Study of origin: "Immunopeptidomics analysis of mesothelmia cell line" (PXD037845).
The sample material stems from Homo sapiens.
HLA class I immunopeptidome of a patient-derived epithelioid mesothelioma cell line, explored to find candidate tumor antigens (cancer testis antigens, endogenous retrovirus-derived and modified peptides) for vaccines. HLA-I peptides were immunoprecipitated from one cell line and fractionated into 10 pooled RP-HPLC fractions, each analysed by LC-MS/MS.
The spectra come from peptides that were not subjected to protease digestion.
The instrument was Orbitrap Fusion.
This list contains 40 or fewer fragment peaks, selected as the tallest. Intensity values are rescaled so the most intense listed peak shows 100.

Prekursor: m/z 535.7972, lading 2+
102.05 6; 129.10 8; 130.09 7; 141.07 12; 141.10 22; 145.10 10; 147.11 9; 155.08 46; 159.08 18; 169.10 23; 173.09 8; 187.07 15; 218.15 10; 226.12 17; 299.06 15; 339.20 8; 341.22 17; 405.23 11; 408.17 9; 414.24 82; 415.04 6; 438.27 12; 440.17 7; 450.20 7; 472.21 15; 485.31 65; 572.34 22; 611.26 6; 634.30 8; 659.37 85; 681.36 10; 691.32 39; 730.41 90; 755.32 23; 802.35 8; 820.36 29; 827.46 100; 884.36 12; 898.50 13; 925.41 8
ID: ATAPASSPGLAK
Chance of being right: 0.99
Calculated monoisotopic mass: 1069.5768 Da; Mass error: +2.9 ppm; Bond coverage: 8 of 11; Protein's organism: Homo sapiens; Order taken from the database: A1-T2, P8-L10
Fragment annotation: 129.10 (y1-H2O) | 130.09 (y1-NH3) | 141.07 (internal-AS-H2O) | 141.10 (internal-AP-CO) | 145.10 (a2) | 147.11 (y1) | 155.08 (b2-H2O) | 159.08 (internal-AS) | 169.10 (internal-AP) | 173.09 (b2) | 218.15 (y2) | 226.12 (b3-H2O) | 339.20 (internal-PGLA) | 405.23 (y9-H2O²⁺) | 414.24 (y9²⁺) | 485.31 (y5) | 572.34 (y6) | 659.37 (y7) | 730.41 (y8) | 827.46 (y9) | 898.50 (y10)